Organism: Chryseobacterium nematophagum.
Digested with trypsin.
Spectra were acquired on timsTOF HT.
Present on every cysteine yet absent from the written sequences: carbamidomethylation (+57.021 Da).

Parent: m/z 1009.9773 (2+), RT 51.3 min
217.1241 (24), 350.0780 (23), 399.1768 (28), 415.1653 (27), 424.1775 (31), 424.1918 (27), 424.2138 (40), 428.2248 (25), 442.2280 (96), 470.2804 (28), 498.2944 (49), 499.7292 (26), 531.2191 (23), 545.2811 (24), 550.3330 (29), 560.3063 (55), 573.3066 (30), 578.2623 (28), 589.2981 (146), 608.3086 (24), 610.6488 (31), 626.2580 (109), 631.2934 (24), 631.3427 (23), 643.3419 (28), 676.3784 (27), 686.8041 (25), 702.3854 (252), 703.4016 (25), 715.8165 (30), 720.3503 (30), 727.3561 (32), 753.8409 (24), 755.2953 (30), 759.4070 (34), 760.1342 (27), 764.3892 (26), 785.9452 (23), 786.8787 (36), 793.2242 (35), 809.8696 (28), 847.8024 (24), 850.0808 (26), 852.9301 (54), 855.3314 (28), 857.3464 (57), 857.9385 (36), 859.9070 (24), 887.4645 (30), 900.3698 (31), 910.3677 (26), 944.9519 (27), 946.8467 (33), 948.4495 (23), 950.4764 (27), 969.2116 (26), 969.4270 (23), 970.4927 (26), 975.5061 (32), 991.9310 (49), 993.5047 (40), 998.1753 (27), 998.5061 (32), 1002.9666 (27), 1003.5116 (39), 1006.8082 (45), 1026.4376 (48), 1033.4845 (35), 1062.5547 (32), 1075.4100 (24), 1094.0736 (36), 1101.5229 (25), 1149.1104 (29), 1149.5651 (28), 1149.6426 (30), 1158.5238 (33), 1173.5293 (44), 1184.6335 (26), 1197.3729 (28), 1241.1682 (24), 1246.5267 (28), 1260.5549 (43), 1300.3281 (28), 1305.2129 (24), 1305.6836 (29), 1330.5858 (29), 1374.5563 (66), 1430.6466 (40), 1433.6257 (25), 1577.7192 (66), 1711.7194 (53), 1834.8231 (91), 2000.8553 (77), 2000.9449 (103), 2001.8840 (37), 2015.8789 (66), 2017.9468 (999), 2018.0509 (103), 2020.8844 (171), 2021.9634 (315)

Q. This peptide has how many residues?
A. Length: 20 residues.

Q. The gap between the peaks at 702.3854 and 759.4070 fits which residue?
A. Subtraction gives 57.0216, which matches the residue mass of glycine (G) (57.0215).

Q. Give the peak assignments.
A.
415.1653 y4
424.2138 b5-18
442.2280 b5
578.2623 y11-18^2
589.2981 b6
626.2580 y6
702.3854 b7
755.2953 y7
759.4070 b8
969.4270 y9
975.5061 b10-18
993.5047 b10
1026.4376 y10
1173.5293 y11
1260.5549 y12
1430.6466 y14
1577.7192 y15
1834.8231 y18

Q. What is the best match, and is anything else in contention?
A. LAAGEFIGSFGLTEPNHGSD
Assignment confidence: 0.99

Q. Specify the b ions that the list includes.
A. b5, b6, b7, b8 and b10.